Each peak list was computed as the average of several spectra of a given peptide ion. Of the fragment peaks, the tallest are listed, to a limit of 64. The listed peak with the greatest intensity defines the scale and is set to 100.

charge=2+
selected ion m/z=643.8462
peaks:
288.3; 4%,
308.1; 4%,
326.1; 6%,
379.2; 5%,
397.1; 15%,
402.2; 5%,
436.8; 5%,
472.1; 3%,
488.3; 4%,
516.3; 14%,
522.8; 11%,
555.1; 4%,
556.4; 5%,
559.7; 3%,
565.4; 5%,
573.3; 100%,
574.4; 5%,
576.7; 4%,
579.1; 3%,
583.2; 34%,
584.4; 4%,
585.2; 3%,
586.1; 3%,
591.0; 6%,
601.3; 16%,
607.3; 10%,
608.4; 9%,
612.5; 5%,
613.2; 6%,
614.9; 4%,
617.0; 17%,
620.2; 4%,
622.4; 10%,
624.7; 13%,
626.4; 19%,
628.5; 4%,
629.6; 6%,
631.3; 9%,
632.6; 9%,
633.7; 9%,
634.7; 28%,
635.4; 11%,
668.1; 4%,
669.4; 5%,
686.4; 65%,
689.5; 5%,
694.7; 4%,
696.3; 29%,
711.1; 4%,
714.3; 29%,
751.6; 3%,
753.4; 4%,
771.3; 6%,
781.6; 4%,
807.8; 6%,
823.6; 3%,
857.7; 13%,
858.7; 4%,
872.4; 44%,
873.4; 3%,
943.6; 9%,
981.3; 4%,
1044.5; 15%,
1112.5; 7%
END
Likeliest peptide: EITAWIGNNLR
Est. probability: 0.99
PTMs: none; Elemental formula: C57H91N17O17; Backbone bonds with an ion: 9 of 10; Order taken from the database: E1-I2
Peak labels: 288.3 (y2), 326.1 (b3-H2O), 397.1 (b4-H2O), 402.2 (y3), 436.8 (y7++), 516.3 (y4), 522.8 (y9++), 573.3 (y5), 574.4 (y5 iso1), 583.2 (b5-H2O), 601.3 (b5), 634.7 (precursor-H2O++), 669.4 (y6-NH3), 686.4 (y6), 696.3 (b6-H2O), 714.3 (b6), 753.4 (b7-H2O), 771.3 (b7), 872.4 (y7), 873.4 (y7 iso1), 943.6 (y8), 1044.5 (y9), 1112.5 (b10)

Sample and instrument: The material is from Schizosaccharomyces pombe. Fragmentation mode: CID. MS2 resolution: low (0.5 m/z tolerance).